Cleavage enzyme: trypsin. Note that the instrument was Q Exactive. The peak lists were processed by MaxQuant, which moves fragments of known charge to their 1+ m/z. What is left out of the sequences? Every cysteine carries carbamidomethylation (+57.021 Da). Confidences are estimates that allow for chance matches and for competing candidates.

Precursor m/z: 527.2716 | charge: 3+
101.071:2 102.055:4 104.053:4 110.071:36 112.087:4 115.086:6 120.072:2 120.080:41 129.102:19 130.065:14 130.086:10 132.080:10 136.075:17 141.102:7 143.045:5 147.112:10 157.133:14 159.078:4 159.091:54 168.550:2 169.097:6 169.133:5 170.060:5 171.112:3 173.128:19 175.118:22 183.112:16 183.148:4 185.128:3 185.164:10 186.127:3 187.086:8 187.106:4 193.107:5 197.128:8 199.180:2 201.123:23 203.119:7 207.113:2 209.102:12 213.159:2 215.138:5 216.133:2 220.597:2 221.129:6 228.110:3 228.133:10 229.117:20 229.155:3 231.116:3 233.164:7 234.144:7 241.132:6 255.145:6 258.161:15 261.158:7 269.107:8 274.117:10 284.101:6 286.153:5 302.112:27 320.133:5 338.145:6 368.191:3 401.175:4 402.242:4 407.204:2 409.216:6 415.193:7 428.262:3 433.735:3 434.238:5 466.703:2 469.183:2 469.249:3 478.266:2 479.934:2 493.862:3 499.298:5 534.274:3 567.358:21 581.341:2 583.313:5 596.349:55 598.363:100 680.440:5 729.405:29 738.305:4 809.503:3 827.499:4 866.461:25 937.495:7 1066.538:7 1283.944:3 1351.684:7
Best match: IDWVEAHMPVLNR
Conf.: firm, 99%
Formula: C71H110N20O19S; Calculated mass: 1578.7977 Da; Share of listed intensity explained: 41%; Cleavages seen: 9 of 12; Measured neutral mass: 1578.793 Da
Ion assignments:
102.055 → imm. E
104.053 → imm. M
110.071 → imm. H
112.087 → imm. R-NH3
159.091 → imm. W
175.118 → y(1)
201.123 → a(2)
229.117 → b(2)
320.133 → internal EAH-H2O
338.145 → internal EAH
402.242 → y(3)
415.193 → b(3)
433.735 → y(7)++
469.183 → internal EAHM
469.249 → y(8)++
581.341 → y(5)-NH3
583.313 → y(10)++
598.363 → y(5)
729.405 → y(6)
866.461 → y(7)
937.495 → y(8)
1066.538 → y(9)
1351.684 → y(11)